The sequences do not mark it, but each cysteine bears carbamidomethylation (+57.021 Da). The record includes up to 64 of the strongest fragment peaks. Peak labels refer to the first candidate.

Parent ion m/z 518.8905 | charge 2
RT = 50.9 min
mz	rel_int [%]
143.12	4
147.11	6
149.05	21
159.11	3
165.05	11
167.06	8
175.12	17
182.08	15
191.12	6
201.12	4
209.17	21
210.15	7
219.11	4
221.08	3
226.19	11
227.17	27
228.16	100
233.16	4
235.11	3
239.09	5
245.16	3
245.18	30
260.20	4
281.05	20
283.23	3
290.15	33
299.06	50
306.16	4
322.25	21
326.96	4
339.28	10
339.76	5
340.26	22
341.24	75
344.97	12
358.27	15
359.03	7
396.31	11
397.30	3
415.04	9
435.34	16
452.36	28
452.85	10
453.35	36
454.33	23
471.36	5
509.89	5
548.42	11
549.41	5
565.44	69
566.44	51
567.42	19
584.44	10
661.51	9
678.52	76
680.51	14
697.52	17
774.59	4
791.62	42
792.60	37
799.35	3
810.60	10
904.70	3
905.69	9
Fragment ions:
* 245.18 = y2 +LL
* 358.27 = y3 +L
* 471.36 = y4 +L
* 584.44 = y5 +L
* 697.52 = y6 +L
* 810.60 = y7 +L
* 227.17 = b2 +LL
* 340.26 = b3 +L
* 453.35 = b4 +L
* 566.44 = b5 +L
* 792.60 = b7 +LL
* 905.69 = b8 +L
* 209.17 = b2-18
* 322.25 = b3-18
* 435.34 = b4-18
* 548.42 = b5-18
* 661.51 = b6-18
* 774.59 = b7-18
* 509.89 = precursor-18^2
Best hit: LLLLLLLLL
Probability correct: 10%
Alternative assignments: LLILILLLL (confidence 10%); LILILLLLL (confidence 10%); LLLLLLLLI (confidence 10%)

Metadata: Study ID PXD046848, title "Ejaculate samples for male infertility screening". This sample is of Homo sapiens origin. Conditions of this sample: material: whole ejaculate; clinical group: healthy normozoospermic fertile. Proteolytic enzyme: trypsin. Acquired on Q Exactive HF.